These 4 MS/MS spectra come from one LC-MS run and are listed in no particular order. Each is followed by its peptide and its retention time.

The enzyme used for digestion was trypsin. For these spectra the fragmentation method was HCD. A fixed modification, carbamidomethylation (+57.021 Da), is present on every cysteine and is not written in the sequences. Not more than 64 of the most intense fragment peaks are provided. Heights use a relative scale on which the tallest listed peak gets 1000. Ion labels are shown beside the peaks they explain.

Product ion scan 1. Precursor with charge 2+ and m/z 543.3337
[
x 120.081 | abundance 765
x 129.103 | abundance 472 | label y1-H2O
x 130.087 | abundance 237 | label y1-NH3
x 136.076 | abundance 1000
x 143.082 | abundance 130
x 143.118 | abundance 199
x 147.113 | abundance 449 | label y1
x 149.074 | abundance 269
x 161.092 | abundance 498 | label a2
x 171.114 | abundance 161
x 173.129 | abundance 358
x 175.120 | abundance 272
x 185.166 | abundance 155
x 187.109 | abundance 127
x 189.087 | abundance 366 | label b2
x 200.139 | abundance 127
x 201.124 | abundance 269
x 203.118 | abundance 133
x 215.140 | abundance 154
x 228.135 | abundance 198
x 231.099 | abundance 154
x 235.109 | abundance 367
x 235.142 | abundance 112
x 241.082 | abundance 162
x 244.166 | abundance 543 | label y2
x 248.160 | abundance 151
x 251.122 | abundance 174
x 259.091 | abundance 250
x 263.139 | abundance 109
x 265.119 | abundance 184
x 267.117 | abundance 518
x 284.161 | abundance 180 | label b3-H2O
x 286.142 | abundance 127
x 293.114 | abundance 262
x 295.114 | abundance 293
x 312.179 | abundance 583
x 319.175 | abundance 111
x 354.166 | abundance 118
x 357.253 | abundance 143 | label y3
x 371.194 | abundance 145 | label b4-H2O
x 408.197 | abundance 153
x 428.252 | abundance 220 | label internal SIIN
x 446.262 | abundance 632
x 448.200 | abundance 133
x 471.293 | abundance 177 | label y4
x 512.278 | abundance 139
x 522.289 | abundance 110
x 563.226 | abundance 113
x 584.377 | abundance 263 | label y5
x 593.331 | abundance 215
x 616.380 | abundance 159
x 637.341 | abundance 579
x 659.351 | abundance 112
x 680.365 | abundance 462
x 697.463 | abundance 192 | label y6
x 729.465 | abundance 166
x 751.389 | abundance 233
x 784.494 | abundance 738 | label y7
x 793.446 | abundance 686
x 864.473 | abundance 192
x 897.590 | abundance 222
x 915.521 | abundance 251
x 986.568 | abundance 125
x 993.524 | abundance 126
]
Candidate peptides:
- TSISIINLPK [secure, 99%]
Retention time: 33.1 min

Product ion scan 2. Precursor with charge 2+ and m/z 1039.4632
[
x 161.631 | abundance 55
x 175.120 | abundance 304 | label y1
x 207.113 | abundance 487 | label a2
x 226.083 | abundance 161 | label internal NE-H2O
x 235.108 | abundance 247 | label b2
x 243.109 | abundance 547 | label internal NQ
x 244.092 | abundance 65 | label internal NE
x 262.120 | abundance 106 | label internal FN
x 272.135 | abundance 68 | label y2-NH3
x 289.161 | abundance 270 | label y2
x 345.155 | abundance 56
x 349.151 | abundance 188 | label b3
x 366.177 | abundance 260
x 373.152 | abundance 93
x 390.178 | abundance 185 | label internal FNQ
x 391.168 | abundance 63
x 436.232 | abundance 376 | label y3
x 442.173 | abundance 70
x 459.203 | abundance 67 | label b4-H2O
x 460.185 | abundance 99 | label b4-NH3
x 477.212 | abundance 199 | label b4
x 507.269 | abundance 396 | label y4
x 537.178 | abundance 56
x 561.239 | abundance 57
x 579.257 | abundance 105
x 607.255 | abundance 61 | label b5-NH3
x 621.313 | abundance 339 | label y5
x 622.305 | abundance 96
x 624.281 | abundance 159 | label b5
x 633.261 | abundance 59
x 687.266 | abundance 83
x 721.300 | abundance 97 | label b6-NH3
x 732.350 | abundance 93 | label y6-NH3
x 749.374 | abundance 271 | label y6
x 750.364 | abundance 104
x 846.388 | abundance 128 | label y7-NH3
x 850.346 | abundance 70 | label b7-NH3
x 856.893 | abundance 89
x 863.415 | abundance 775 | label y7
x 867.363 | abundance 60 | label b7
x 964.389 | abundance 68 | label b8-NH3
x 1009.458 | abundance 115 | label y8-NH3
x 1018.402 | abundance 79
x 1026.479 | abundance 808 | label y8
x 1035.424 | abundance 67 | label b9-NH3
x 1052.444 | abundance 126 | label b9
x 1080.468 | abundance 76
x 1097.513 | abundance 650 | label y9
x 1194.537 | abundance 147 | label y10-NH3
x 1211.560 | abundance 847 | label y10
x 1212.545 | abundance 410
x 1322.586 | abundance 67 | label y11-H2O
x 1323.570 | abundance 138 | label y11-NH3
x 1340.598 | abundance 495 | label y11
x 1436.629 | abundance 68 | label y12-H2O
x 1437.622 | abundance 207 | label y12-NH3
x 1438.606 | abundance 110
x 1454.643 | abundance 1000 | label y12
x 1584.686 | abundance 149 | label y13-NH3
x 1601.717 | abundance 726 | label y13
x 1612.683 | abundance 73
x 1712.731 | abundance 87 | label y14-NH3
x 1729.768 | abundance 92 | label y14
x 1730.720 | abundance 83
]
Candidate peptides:
- SFNQFNENAYNQNAFNR [secure, 99%]
Retention time: 26.3 min

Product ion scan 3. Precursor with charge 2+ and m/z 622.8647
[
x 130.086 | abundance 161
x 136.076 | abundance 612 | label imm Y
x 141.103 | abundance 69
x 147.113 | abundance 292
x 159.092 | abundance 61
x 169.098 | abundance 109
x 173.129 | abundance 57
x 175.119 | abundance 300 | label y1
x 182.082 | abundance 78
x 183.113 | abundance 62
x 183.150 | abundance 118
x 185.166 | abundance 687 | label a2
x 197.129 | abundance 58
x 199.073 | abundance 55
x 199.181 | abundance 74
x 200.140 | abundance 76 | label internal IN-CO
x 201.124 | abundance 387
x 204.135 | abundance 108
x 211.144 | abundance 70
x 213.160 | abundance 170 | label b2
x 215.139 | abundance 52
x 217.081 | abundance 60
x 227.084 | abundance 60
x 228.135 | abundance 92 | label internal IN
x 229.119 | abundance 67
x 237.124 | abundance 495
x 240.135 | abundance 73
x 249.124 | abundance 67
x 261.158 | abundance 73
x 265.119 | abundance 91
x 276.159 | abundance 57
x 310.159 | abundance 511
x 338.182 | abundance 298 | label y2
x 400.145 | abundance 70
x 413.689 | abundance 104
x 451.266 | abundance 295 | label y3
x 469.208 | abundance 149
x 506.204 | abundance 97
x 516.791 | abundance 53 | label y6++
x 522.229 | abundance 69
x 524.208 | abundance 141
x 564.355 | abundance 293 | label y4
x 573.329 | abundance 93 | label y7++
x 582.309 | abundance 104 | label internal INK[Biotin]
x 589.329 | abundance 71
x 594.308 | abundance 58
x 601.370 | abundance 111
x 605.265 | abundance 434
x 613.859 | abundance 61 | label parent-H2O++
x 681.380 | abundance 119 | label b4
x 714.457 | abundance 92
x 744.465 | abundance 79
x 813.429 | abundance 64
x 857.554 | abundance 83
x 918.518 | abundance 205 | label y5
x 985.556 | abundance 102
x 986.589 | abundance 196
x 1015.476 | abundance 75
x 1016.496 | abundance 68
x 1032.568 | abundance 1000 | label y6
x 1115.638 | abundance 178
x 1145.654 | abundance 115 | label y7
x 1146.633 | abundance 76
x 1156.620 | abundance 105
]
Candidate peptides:
- VINK[Biotin]IIYR [probable, 90%]
Retention time: 30.1 min

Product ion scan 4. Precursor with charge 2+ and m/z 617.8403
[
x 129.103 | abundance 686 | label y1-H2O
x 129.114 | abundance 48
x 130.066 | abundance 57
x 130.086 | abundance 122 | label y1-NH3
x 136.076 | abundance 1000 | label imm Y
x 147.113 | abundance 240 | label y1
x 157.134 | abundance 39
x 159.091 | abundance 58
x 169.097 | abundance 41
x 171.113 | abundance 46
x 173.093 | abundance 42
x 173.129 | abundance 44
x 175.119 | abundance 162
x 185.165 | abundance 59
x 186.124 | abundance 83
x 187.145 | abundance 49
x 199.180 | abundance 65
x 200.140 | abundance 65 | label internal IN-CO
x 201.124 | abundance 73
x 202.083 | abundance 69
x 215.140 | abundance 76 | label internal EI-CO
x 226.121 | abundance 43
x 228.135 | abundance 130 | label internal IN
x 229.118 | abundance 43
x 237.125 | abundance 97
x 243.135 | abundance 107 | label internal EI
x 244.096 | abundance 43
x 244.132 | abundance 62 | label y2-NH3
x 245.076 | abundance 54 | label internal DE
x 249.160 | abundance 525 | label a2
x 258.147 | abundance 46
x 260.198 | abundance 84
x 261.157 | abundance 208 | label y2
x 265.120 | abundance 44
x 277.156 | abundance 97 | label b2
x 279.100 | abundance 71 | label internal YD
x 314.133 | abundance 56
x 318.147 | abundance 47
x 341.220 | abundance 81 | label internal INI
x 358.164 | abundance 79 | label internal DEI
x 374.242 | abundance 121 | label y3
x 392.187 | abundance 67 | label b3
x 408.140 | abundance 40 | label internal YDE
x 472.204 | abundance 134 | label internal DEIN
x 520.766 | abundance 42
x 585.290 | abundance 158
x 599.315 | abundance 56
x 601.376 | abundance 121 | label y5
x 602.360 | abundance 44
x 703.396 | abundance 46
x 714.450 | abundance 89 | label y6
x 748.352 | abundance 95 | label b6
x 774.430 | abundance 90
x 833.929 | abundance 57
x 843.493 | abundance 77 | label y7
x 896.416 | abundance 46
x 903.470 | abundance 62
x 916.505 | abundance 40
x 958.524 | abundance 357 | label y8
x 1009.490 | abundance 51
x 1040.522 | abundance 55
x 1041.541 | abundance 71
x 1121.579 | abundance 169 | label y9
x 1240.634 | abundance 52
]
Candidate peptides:
- IYDEINIINK [secure, 99%]
Retention time: 29.1 min